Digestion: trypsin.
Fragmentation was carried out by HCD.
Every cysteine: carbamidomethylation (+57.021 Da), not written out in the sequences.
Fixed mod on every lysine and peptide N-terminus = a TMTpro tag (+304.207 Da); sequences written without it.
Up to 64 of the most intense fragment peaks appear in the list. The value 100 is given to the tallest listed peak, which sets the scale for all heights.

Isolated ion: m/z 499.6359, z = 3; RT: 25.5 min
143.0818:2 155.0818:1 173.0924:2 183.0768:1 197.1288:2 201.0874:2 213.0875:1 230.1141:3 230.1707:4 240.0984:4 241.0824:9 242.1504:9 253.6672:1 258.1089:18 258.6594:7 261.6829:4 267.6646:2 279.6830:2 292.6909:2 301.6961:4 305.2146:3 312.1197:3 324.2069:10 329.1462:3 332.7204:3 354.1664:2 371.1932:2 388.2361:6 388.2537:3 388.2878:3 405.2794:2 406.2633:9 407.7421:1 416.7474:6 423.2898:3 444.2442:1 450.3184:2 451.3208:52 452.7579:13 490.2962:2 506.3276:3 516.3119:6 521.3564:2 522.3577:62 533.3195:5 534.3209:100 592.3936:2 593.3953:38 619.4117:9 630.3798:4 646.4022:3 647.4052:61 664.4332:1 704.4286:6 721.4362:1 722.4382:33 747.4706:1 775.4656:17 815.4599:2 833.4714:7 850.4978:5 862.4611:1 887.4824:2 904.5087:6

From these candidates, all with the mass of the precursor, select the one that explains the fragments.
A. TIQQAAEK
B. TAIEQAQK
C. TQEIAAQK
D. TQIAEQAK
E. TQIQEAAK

E: TQIQEAAK. Matched b and y ions: 6 for A, 2 for B, 3 for C, 7 for D and 11 for E.

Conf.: 99%
Peak labels:
451.3208 → y1
522.3577 → y2
261.6829 → y2 2+
593.3953 → y3
722.4382 → y4
850.4978 → y5
406.2633 → b1
534.3209 → b2
647.4052 → b3
775.4656 → b4
904.5087 → b5
704.4286 → y4-H2O
833.4714 → y5-NH3
416.7474 → y5-H2O 2+
516.3119 → b2-H2O
630.3798 → b3-NH3
887.4824 → b5-NH3
506.3276 → a2
619.4117 → a3
747.4706 → a4
143.0818 → internal AA
173.0924 → internal EA-CO
183.0768 → internal EA-H2O
201.0874 → internal EA
230.1141 → internal QE-CO
240.0984 → internal QE-H2O
242.1504 → internal QI
258.1089 → internal QE
329.1462 → internal QEA
371.1932 → internal IQE
305.2146 → cleaved tag